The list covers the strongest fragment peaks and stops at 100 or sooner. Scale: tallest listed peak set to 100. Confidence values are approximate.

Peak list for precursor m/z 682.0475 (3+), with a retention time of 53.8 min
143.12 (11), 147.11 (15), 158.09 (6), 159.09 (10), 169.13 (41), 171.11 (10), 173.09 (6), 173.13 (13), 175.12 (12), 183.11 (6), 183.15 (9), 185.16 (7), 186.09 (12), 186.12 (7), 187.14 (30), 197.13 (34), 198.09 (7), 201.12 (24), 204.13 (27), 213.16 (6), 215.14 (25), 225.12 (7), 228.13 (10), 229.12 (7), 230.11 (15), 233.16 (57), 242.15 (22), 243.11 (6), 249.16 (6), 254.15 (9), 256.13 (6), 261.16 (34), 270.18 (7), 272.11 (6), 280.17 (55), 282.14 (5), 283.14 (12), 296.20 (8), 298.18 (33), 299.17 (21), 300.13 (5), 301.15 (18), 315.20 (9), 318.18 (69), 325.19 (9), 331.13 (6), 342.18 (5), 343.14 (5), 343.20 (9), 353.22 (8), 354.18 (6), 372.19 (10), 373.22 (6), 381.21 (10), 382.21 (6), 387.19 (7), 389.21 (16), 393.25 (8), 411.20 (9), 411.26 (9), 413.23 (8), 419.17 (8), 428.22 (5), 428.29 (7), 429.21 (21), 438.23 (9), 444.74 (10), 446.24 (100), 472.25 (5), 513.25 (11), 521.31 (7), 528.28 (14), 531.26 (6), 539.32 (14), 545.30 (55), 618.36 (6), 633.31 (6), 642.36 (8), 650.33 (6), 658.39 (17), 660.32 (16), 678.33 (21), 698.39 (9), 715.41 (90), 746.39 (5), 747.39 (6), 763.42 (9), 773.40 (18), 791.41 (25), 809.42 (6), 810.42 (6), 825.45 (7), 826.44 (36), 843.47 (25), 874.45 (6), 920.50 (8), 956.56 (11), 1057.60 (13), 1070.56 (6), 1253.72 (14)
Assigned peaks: 147.11 = y1 +K, 204.13 = y2 +G, 389.21 = y4 +AN, 446.24 = y5 +G, 545.30 = y6 +V, 658.39 = y7 +L, 715.41 = y8 +G, 843.47 = y9 +Q, 956.56 = y10 +L, 1057.60 = y11 +T, 1253.72 = y13 +PV, 261.16 = b2 +IF, 318.18 = b3 +G, 678.33 = b7, 791.41 = b8 +L, 186.12 = y2-H2O, 301.15 = y3-NH3, 372.19 = y4-NH3, 429.21 = y5-NH3, 528.28 = y6-NH3, 698.39 = y8-NH3, 826.44 = y9-NH3, 618.36 = y13-H2O++, 660.32 = b7-H2O, 773.40 = b8-H2O, 1070.56 = b11-H2O, 233.16 = a2, 650.33 = a7, 763.42 = a8, 143.12 = int(GL-CO), 158.09 = int(QG-CO), 169.13 = int(PV-CO), 171.11 = int(GL), 173.09 = int(TA), 173.13 = int(VT-CO), 183.11 = int(VT-H2O), 185.16 = int(LV-CO), 186.09 = int(QG), 187.14 = int(TL-CO), 197.13 = int(PV), 201.12 = int(VT), 213.16 = int(LV), 215.14 = int(TL), 228.13 = int(VGA), 230.11 = int(TAG), 242.15 = int(LQ), 243.11 = int(GAN), 270.18 = int(GLV), 280.17 = int(PVT-H2O), 298.18 = int(PVT), 299.17 = int(LQG), 300.13 = int(GANG), 325.19 = int(TLQ-H2O), 342.18 = int(VGAN), 343.20 = int(TLQ), 411.26 = int(LPVT), 539.32 = int(PVTLQ)
Proposed peptide: IFGMTAGLPVTLQGLVGANGK
Confidence in the match: confident, 99%
Mods: none | Formula: C92H154N24O26S | Observed mass: 2043.121 Da | Residues the ladder does not order: I1-F2, M4-G7, P9-V10, A18-N19

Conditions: Enzyme: trypsin. The instrument was Q Exactive, and the fragmentation method was HCD.